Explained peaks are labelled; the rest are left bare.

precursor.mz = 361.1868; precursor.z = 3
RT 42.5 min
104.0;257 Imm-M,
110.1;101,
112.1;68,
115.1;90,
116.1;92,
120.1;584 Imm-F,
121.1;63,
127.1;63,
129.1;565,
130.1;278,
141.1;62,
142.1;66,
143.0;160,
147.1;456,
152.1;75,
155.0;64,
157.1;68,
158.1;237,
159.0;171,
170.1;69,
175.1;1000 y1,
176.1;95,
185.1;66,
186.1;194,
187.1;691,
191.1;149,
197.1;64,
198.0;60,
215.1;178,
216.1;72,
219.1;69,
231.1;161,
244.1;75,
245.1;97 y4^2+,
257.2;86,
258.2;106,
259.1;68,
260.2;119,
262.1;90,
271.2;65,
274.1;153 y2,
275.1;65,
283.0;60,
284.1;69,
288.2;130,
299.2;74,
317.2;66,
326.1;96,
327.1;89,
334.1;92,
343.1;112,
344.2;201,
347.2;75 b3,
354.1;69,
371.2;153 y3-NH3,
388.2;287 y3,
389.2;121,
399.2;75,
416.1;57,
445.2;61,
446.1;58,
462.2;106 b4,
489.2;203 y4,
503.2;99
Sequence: KFADMTNVR - 99%
Chemical formula: C46H76N14O14S | Calculated mass: 1080.5386 Da | Bonds covered: 6 of 8 | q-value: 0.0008 | Protein: 5,10-methylenetetrahydrofolate reductase (metF, P0AEZ1) | Neutral mass: 1080.539 Da | Order taken from the database: K1-A3

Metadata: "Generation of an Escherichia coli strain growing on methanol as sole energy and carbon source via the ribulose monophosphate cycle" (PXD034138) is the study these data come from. The sample is from Escherichia coli. The sample: material: cells. Peptides were generated by digestion with trypsin. Acquisition was done on Orbitrap Fusion Lumos. Fragments were measured at unit resolution, so match them within 0.5 m/z.